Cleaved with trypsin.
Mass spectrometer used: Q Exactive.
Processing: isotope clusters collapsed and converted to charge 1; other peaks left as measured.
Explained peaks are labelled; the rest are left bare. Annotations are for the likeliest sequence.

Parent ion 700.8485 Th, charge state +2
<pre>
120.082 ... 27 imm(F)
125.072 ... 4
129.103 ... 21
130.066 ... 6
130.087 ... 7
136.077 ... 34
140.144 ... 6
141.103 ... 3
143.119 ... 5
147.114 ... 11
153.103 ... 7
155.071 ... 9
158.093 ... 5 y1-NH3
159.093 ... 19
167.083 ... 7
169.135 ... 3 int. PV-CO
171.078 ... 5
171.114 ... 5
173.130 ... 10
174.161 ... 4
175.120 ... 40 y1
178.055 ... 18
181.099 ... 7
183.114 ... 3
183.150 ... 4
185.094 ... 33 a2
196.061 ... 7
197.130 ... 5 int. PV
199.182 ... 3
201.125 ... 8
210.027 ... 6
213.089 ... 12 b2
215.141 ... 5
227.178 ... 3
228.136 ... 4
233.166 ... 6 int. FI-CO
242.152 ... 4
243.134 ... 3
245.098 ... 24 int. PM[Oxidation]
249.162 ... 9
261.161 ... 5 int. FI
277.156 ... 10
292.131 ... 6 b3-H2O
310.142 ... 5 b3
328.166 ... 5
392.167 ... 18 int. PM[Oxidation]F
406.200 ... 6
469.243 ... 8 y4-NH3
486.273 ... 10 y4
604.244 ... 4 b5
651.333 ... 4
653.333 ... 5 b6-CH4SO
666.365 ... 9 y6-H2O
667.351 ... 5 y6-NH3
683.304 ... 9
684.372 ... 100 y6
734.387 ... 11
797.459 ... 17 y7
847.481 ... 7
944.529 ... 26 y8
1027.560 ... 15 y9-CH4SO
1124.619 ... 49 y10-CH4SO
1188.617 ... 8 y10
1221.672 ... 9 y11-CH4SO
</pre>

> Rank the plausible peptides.
DPPM[Oxidation]FIPTPVDR (99%)

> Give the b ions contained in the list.
b2, b3 and b5.

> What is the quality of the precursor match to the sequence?
The computed m/z is 700.8476; the error is therefore +1.3 ppm.